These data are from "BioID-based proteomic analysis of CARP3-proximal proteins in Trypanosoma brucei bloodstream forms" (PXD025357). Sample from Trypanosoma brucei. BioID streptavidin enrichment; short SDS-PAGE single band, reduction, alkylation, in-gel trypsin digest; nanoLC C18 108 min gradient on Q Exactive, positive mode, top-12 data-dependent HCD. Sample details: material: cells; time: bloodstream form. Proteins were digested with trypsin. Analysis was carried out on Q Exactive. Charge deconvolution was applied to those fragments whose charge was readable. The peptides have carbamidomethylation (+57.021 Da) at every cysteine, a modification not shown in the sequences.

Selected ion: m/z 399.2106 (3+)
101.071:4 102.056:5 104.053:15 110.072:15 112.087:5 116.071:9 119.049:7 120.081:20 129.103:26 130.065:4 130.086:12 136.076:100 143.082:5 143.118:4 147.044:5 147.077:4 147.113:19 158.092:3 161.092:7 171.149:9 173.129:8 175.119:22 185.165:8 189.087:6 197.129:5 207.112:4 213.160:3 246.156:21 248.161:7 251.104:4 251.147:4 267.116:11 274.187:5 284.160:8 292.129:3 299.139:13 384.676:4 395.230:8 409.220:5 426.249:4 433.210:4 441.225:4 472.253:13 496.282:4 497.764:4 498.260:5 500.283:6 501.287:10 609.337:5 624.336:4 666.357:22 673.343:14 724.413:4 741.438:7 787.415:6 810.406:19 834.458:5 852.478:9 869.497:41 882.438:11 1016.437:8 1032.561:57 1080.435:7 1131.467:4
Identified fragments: 175.119 is y1, 246.156 is y2, 472.253 is y4, 741.438 is y6, 869.497 is y7, 1032.561 is y8, 158.092 is y1-17, 724.413 is y6-17, 852.478 is y7-17, 426.249 is y7-18^2+, 299.139 is a2, 292.129 is int(YQ), 101.071 is imm. Q, 102.056 is imm. E, 112.087 is imm. R-17, 136.076 is imm. Y
Best hit: YYQLRPEAR (98%)
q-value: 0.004 | Residues whose order the peaks leave open: L4-R5, P6-E7